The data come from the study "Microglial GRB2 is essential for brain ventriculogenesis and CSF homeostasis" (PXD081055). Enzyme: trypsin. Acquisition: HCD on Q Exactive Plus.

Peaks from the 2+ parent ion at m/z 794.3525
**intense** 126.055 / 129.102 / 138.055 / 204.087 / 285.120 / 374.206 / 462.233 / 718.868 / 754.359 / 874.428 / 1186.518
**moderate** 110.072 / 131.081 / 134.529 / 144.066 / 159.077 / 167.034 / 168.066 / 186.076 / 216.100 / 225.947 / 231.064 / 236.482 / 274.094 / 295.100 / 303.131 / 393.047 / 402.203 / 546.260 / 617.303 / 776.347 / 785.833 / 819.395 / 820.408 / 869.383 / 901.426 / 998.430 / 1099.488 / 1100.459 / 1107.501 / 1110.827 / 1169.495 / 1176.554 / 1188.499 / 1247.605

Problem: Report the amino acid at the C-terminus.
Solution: It is lysine (K).

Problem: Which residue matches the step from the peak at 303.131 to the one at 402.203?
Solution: Between the peaks lies a gap of 99.072, matching valine (V), for which the residue mass is 99.068.

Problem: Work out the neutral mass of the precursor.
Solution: 1586.690 Da, from (m/z − 1.00728) × 2.

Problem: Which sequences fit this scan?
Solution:
1. TGSGVSTEDHAGNNNK (confidence 0.99)

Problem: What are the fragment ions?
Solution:
1186.518  y11
754.359  y7
285.120  b4-H2O
129.102  y1-H2O
374.206  a5
617.303  y6
159.077  b2
1169.495  y11-NH3
546.260  y5
131.081  a2
303.131  b4
998.430  y9
785.833  precursor-NH3++
869.383  y8
110.072  immonium H
1099.488  y10
402.203  b5

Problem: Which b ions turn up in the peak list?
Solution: b2, b4 and b5.

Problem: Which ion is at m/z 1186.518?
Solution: m/z 1186.518 is assigned as y11, that is, the last 11 residues (STEDHAGNNNK), charge 1+.